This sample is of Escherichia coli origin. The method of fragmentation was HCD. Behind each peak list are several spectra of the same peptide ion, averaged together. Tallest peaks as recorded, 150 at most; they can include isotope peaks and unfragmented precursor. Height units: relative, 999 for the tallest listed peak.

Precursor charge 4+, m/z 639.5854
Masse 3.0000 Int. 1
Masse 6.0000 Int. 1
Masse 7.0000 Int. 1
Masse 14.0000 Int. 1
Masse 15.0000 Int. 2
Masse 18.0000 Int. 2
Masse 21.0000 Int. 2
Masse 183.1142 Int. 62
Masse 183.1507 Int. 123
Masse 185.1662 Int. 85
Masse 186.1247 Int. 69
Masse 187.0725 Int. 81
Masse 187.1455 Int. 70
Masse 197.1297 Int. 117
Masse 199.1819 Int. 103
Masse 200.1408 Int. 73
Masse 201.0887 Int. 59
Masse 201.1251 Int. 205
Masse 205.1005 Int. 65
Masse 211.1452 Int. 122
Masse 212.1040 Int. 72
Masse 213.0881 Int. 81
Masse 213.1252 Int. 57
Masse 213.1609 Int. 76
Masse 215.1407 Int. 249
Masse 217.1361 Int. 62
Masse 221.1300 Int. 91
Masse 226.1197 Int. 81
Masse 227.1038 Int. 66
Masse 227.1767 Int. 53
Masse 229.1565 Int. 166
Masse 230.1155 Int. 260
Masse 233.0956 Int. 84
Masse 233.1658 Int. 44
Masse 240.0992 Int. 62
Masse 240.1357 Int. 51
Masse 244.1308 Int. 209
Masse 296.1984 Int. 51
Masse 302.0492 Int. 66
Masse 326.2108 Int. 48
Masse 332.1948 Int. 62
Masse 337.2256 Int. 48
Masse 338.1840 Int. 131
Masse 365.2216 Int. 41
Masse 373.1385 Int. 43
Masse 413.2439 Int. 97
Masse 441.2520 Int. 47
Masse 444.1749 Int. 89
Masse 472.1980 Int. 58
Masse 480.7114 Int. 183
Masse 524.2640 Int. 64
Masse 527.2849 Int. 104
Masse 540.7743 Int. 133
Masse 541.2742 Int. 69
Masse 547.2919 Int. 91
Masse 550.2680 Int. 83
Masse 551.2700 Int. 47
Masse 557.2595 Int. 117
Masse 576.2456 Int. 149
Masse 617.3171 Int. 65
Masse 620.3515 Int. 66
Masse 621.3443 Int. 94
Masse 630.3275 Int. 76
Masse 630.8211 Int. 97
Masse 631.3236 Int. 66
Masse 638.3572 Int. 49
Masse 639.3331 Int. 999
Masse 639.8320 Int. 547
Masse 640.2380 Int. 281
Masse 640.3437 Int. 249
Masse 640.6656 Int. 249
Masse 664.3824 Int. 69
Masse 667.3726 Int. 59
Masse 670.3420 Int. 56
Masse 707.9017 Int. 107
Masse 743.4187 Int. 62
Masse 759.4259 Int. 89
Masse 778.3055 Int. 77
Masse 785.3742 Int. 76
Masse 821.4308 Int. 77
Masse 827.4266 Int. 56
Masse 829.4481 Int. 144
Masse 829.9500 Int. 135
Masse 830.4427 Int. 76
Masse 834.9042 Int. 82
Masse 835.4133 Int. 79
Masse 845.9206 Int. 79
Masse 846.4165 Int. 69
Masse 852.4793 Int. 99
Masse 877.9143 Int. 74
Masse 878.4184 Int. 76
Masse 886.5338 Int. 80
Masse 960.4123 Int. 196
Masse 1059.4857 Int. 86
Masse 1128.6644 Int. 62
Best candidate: ADEQILDIGDASAQELAEILKNAK, probability 0.99
Modifications: none
Calculated monoisotopic mass: 2554.3126 Da
Share of listed intensity explained: 16%
Protein: Phosphoglycerate kinase (pgk, P0A799)
Residues: 279-302
Protein's organism: Escherichia coli
Residues whose order the peaks leave open: A1-D2, E3-Q4, G9-D10, A13-Q14, E15-L16, A17-K21, N22-K24
Annotation:
201.1251	y2-NH3
829.4481	y16^2
829.9500	y16^2 isotope
557.2595	b5
707.9017	y13^2
444.1749	b4
187.0725	b2
886.5338	y8
830.4427	y16^2 2nd isotope
785.3742	b7
200.1408	y2-H2O
664.3824	y12^2
620.3515	y11-NH3^2
743.4187	y14^2
1128.6644	y10
332.1948	y3
670.3420	b6